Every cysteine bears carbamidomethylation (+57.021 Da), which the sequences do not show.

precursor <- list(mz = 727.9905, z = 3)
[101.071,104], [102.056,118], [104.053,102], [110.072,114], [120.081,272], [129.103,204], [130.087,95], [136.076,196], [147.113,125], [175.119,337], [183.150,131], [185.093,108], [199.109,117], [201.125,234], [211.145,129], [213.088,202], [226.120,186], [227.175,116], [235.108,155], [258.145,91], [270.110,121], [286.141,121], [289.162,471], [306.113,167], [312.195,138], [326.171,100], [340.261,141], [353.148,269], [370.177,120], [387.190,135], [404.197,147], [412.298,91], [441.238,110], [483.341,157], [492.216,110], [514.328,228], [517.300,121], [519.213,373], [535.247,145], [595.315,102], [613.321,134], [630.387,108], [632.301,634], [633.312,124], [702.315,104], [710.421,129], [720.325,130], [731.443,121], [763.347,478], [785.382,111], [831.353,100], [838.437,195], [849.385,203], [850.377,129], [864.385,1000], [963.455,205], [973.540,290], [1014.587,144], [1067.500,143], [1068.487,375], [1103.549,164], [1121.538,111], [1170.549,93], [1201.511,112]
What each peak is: {"Imm-E": 102.056, "Imm-M": 104.053, "y1": 175.119, "internal-GTV": 258.145, "internal-PDG": 270.110, "y2": 289.162, "b3": 306.113, "b5": 492.216, "y4": 519.213, "y5": 632.301, "b7-H2O": 702.315, "b7": 720.325, "y6": 763.347, "b8-H2O": 831.353, "y7": 864.385, "y8": 963.455, "y10": 1121.538, "b12-H2O": 1201.511}
Possible identities:
1. TGM(+15.99)VSDIEPDGTVTMLDDNR	99%
PTMs: oxidation on M3 | Intensity explained: 40% | Cleavages seen: 11 of 19 | Neutral mass: 2180.950 Da

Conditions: Proteins were digested with trypsin. Tandem mass spectra were obtained by HCD.